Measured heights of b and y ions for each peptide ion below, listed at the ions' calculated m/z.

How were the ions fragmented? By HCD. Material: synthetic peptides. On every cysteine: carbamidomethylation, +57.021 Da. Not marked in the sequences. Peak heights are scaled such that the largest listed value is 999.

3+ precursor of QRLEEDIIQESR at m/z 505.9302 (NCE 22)
175.12;20 <y1>
260.13;100 <y4(2+)>
262.15;100 <y2>
316.67;330 <y5(2+)>
328.67;20 <b5(2+)>
373.21;30 <y6(2+)>
386.19;200 <b6(2+)>
391.19;260 <y3>
442.73;250 <b7(2+)>
499.27;110 <b8(2+)>
519.25;999 <y4>
527.29;30 <b4>
563.30;30 <b9(2+)>
627.82;20 <b10(2+)>
632.34;440 <y5>
656.34;30 <b5>
745.42;20 <y6>
771.36;390 <b6>
860.45;10 <y7>
884.45;470 <b7>
997.53;60 <b8>

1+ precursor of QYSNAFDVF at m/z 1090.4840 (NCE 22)
292.13;40 <b2>
379.16;20 <b3>
493.20;90 <b4>
527.25;50 <y4>
564.24;260 <b5>
711.31;240 <b6>
712.33;40 <y6>
799.36;140 <y7>
826.34;430 <b7>
925.41;999 <b8>
962.43;20 <y8>

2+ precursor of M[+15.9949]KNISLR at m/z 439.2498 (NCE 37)
175.12;380 <y1>
276.14;80 <b2>
288.20;70 <y2>
365.73;60 <y6(2+)>
375.24;380 <y3>
390.18;40 <b3>
488.32;470 <y4>
602.36;999 <y5>
730.46;160 <y6>

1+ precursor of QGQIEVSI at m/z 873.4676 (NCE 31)
186.09;207 <b2>
219.13;57 <y2>
314.15;999 <b3>
318.20;57 <y3>
427.23;218 <b4>
556.27;310 <b5>
655.34;149 <b6>

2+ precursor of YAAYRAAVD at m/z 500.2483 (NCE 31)
134.04;100 <y1>
233.11;90 <y2>
235.11;460 <b2>
306.14;60 <b3>
348.68;20 <b6(2+)>
384.20;80 <b7(2+)>
531.29;60 <y5>
625.31;30 <b5>
694.35;200 <y6>
696.35;40 <b6>
765.39;999 <y7>
767.38;280 <b7>
836.43;410 <y8>
866.45;70 <b8>

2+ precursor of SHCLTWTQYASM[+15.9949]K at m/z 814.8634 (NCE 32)
147.11;50 <y1>
225.10;999 <b2>
294.15;50 <y2>
381.18;120 <y3>
385.13;410 <b3>
452.22;100 <y4>
498.21;210 <b4>
589.26;30 <b9(2+)>
599.26;80 <b5>
615.28;80 <y5>
743.34;50 <y6>
771.35;20 <y12(2+)>
785.34;40 <b6>
844.39;80 <y7>
886.39;20 <b7>
1014.45;50 <b8>
1030.47;60 <y8>
1131.51;90 <y9>
1177.51;30 <b9>
1244.60;70 <y10>
1248.55;30 <b10>
1404.63;100 <y11>

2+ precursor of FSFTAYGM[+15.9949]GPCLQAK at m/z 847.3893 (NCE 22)
147.11;90 <y1>
218.15;260 <y2>
235.11;50 <b2>
346.21;200 <y3>
382.18;50 <b3>
459.29;70 <y4>
483.22;160 <b4>
554.26;160 <b5>
570.76;70 <y10(2+)>
606.28;20 <y11(2+)>
656.80;190 <y12(2+)>
716.38;160 <y6>
717.32;160 <b6>
730.34;300 <y13(2+)>
773.40;430 <y7>
773.86;60 <y14(2+)>
920.43;190 <y8>
921.38;140 <b8>
977.45;999 <y9>
1140.52;909 <y10>
1211.55;400 <y11>
1235.49;30 <b11>
1312.60;170 <y12>
1348.57;90 <b12>
1459.67;30 <y13>
1476.63;140 <b13>
1547.67;70 <b14>

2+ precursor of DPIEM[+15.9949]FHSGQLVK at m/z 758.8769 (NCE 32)
147.11;989 <y1>
213.09;999 <b2>
246.18;509 <y2>
326.17;669 <b3>
359.27;290 <y3>
455.21;739 <b4>
531.77;170 <y9(2+)>
544.35;320 <y5>
579.75;599 <b10(2+)>
596.29;310 <y10(2+)>
602.25;210 <b5>
631.38;749 <y6>
636.29;150 <b11(2+)>
652.84;170 <y11(2+)>
701.36;919 <y12(2+)>
768.44;919 <y7>
886.38;260 <b7>
915.50;579 <y8>
1062.54;529 <y9>
1158.49;470 <b10>
1191.58;929 <y10>
1271.57;270 <b11>
1304.67;150 <y11>

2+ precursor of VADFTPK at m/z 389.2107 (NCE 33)
147.11;210 <y1>
171.11;120 <b2>
244.17;999 <y2>
286.14;20 <b3>
345.21;120 <y3>
492.28;100 <y4>
607.31;180 <y5>
678.35;340 <y6>

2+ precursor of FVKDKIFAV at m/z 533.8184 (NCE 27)
118.09;125 <y1>
189.12;375 <y2>
247.14;500 <b2>
336.19;125 <y3>
410.75;791 <y7(2+)>
439.76;208 <b7(2+)>
460.28;291 <y8(2+)>
475.28;624 <b8(2+)>
490.27;83 <b4>
577.37;42 <y5>
618.36;83 <b5>
692.40;291 <y6>
731.45;208 <b6>
820.49;999 <y7>
878.51;208 <b7>
919.56;42 <y8>
949.55;83 <b8>

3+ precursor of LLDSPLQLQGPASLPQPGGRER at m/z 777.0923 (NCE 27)
175.12;20 <y1>
227.18;170 <b2>
336.18;40 <y6(2+)>
342.20;90 <b3>
429.23;60 <b4>
448.74;50 <y8(2+)>
505.28;10 <y9(2+)>
526.29;20 <b5>
548.80;20 <y10(2+)>
632.84;60 <y12(2+)>
639.37;10 <b6>
661.35;260 <y13(2+)>
671.36;20 <y6>
725.38;250 <y14(2+)>
767.43;20 <b7>
781.92;300 <y15(2+)>
845.95;220 <y16(2+)>
880.51;20 <b8>
896.47;20 <y8>
902.49;110 <y17(2+)>
951.02;689 <y18(2+)>
994.54;400 <y19(2+)>
1052.05;999 <y20(2+)>
1108.59;120 <y21(2+)>